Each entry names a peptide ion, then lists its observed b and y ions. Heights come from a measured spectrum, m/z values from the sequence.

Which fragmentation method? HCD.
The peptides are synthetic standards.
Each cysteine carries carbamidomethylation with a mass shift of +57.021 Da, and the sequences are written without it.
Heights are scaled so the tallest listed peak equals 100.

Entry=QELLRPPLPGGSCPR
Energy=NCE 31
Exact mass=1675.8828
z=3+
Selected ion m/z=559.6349
Peak m/z  Relative intensity  Ion
175.119  8.00  y(1)
258.108  10.00  b(2)
272.172  9.00  y(2)
365.669  100.00  y(7)++
369.219  2.00  b(6)++
371.193  4.00  b(3)
417.745  1.00  b(7)++
432.202  2.00  y(3)
519.263  12.00  y(10)++
576.256  12.00  y(5)
597.314  20.00  y(11)++
623.351  49.00  b(12)++
633.277  43.99  y(6)
640.378  2.00  b(5)
653.856  32.01  y(12)++
710.398  75.00  y(13)++
730.330  91.02  y(7)
774.919  17.00  y(14)++
843.414  2.00  y(8)
947.567  7.00  b(8)
1037.520  5.00  y(10)

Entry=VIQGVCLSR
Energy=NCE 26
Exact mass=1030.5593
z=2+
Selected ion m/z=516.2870
Peak m/z  Relative intensity  Ion
175.119  3.00  y(1)
213.160  32.01  b(2)
262.151  10.00  y(2)
268.136  3.00  y(4)++
317.671  2.00  y(5)++
341.218  13.00  b(3)
375.235  9.00  y(3)
398.240  4.00  b(4)
410.211  38.99  y(7)++
466.753  13.00  y(8)++
497.308  2.00  b(5)
535.266  22.00  y(4)
634.334  7.00  y(5)
691.356  77.00  y(6)
819.414  100.00  y(7)
932.498  4.00  y(8)

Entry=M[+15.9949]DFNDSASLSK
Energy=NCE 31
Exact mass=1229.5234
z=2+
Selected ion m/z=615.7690
Peak m/z  Relative intensity  Ion
147.113  18.01  y(1)
234.145  62.99  y(2)
263.070  95.02  b(2)
347.229  23.00  y(3)
410.138  54.00  b(3)
434.261  41.99  y(4)
484.738  4.00  y(9)++
505.298  26.00  y(5)
524.181  7.00  b(4)
592.330  50.98  y(6)
639.208  7.00  b(5)
707.357  56.98  y(7)
726.240  2.00  b(6)
797.277  1.00  b(7)
821.400  100.00  y(8)
884.309  2.00  b(8)
968.468  68.99  y(9)
1083.495  28.00  y(10)

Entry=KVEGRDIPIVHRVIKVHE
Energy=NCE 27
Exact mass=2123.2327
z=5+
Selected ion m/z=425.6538
Peak m/z  Relative intensity  Ion
148.060  29.00  y(1)
285.119  17.00  y(2)
339.870  9.00  y(8)+++
343.185  9.00  b(6)++
357.213  2.00  b(3)
372.893  9.00  y(9)+++
399.727  68.99  b(7)++
414.235  5.00  b(4)
440.772  8.00  y(7)++
442.938  18.01  y(11)+++
448.253  30.00  b(8)++
504.795  24.00  b(9)++
509.301  100.00  y(8)++
512.283  3.00  y(4)
558.835  93.99  y(9)++
590.016  10.00  y(15)+++
615.378  12.00  y(10)++
633.030  22.00  y(16)+++
663.904  13.00  y(11)++

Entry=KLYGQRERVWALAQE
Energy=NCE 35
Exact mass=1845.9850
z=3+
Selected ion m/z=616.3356
Peak m/z  Relative intensity  Ion
148.060  37.01  y(1)
242.186  3.00  b(2)
276.119  8.00  y(2)
516.291  5.00  b(8)++
565.825  2.00  b(9)++
658.865  13.00  b(10)++
694.383  56.01  b(11)++
721.879  4.00  y(12)++
750.925  83.98  b(12)++
786.444  100.00  b(13)++
803.410  26.00  y(13)++
850.473  28.00  b(14)++
859.952  23.00  y(14)++
875.473  3.00  b(7)